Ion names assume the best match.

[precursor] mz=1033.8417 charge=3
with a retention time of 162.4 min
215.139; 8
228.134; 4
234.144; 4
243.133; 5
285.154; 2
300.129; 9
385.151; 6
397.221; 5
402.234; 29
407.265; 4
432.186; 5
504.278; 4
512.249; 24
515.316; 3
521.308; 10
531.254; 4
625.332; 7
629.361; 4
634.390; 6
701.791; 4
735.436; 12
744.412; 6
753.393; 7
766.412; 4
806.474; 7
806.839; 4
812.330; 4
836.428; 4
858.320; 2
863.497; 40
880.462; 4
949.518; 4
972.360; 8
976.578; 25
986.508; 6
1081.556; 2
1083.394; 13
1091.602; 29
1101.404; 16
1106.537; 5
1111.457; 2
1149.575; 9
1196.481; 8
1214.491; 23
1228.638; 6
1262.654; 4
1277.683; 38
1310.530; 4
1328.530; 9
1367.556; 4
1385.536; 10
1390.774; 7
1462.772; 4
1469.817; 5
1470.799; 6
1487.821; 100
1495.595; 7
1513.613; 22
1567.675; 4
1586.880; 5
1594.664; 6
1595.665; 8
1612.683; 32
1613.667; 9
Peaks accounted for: {"y13": 1487.821, "y8": 863.497, "y11": 1277.683, "b14": 1612.683, "y10": 1091.602, "y9": 976.578, "int PLWD": 512.249, "b10": 1214.491, "b13": 1513.613, "b9": 1101.404, "b9-H2O": 1083.394, "y6": 735.436, "y4": 521.308, "b12": 1385.536, "b11": 1328.530, "int NGQ": 300.129, "b8": 972.360, "b10-H2O": 1196.481, "a2": 215.139, "b14-NH3": 1595.665, "int PLWDL": 625.332, "y12": 1390.774, "y7": 806.474, "b13-H2O": 1495.595, "y13-NH3": 1470.799, "y5": 634.390, "b3-H2O": 385.151, "b14-H2O": 1594.664, "y13++": 744.412, "b2": 243.133, "y14": 1586.880, "int PLW": 397.221, "y13-H2O": 1469.817, "int LC[Carbamidomethyl]SA": 432.186, "y3": 407.265, "b11-H2O": 1310.530, "b12-H2O": 1367.556, "int LN": 228.134, "y4-NH3": 504.278, "b14++": 806.839, "int LNG": 285.154, "b7": 858.320}
Ranked matches: {"ELC[Carbamidomethyl]SAC[Carbamidomethyl]HNELNGQVPLWDLGATLNFLK": 0.99}
PTMs: carbamidomethylation on C3 and carbamidomethylation on C6 | Elemental formula: C136H211N37O42S2 | Monoisotopic mass: 3098.4954 Da | Precursor mass error: +2.5 ppm | Bonds covered: 19 of 26 | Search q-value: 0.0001 | Measured neutral mass: 3098.503 Da | Order not shown by the fragments: E1-L2, C3-H7, F25-K27

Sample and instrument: Peptides were generated by digestion with trypsin. The data come from Q Exactive Plus.